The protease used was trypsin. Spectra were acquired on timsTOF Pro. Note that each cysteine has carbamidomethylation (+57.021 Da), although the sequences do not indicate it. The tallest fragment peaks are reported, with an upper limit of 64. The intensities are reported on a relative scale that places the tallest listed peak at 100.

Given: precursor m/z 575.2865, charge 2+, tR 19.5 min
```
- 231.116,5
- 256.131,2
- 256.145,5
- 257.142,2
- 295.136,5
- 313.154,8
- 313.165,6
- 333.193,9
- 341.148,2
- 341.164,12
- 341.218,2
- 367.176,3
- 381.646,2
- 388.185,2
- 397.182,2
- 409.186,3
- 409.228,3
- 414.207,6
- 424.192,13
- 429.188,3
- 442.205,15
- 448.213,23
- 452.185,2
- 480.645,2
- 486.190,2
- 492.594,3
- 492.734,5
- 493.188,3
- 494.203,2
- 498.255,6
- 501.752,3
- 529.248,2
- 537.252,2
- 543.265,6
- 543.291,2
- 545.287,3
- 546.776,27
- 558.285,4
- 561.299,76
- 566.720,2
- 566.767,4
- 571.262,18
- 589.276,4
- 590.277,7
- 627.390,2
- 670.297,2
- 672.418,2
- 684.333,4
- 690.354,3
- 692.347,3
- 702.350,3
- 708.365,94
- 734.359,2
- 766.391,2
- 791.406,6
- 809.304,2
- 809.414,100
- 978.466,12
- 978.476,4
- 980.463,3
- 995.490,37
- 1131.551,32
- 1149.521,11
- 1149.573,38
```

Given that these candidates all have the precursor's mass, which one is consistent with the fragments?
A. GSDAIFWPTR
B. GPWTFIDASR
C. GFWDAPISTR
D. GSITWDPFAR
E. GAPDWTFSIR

Candidate B. In terms of matched b and y ions, the counts are 1 for A, 12 for B, 1 for C, 1 for D and 2 for E.

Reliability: confident, 99%
Matched peaks: y3 (333.19), y4 (448.21), y5 (561.30), y6 (708.37), y7 (809.41), y8 (995.49), y8++ (498.26), y9++ (546.78), b3 (341.16), b4 (442.21), b5 (589.28), b6 (702.35), y5-H2O (543.29), y6-H2O (690.35), y7-H2O (791.41), y8-NH3 (978.47), b4-H2O (424.19), b5-H2O (571.26), a3 (313.17), prec-NH3++ (566.77), prec (1149.57)